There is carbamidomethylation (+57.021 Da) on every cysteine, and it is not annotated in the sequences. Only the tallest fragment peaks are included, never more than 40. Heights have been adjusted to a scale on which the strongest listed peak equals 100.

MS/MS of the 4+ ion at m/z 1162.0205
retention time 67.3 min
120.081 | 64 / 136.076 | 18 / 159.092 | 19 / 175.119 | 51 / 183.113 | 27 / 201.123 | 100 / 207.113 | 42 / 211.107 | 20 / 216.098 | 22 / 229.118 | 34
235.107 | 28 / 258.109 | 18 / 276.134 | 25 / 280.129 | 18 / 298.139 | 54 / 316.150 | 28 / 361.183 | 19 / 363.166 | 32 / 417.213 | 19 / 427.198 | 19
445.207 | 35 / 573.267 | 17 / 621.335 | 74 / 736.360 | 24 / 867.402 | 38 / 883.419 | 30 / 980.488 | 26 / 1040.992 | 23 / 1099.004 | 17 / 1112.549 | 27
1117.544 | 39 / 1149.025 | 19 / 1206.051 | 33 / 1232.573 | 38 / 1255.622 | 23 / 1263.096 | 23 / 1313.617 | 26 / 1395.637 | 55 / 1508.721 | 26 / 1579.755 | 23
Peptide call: EVSFQSTGESEW(diox)KDTNYTLNTDSLDWALYDHLMDFLADR (30%)
Measured neutral mass: 4644.053 Da
Identified fragments:
120.081 | 64 = Imm-F / 136.076 | 18 = Imm-Y / 159.092 | 19 = Imm-W / 175.119 | 51 = y1 / 183.113 | 27 = ? / 201.123 | 100 = a2 / 207.113 | 42 = internal SF-CO / 211.107 | 20 = b2-H2O / 216.098 | 22 = internal QS / 229.118 | 34 = b2
235.107 | 28 = internal SF / 258.109 | 18 = ? / 276.134 | 25 = internal FQ / 280.129 | 18 = ? / 298.139 | 54 = b3-H2O / 316.150 | 28 = b3 / 361.183 | 19 = y3 / 363.166 | 32 = internal SFQ / 417.213 | 19 = ? / 427.198 | 19 = ?
445.207 | 35 = b4-H2O / 573.267 | 17 = b5-H2O / 621.335 | 74 = y5 / 736.360 | 24 = y6 / 867.402 | 38 = y7 / 883.419 | 30 = y14²⁺ / 980.488 | 26 = y8 / 1040.992 | 23 = y17²⁺ / 1099.004 | 17 = ? / 1112.549 | 27 = ?
1117.544 | 39 = y9 / 1149.025 | 19 = y19²⁺ / 1206.051 | 33 = y20²⁺ / 1232.573 | 38 = y10 / 1255.622 | 23 = ? / 1263.096 | 23 = ? / 1313.617 | 26 = ? / 1395.637 | 55 = y11 / 1508.721 | 26 = y12 / 1579.755 | 23 = y13

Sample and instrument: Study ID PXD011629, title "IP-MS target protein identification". The sample: material: SDS-PAGE gel band of immunoprecipitate; treatment: immunoprecipitation with monoclonal antibody; extract: antibody pull-down, in-gel digest. For digestion, trypsin was used. Fragmentation method: HCD.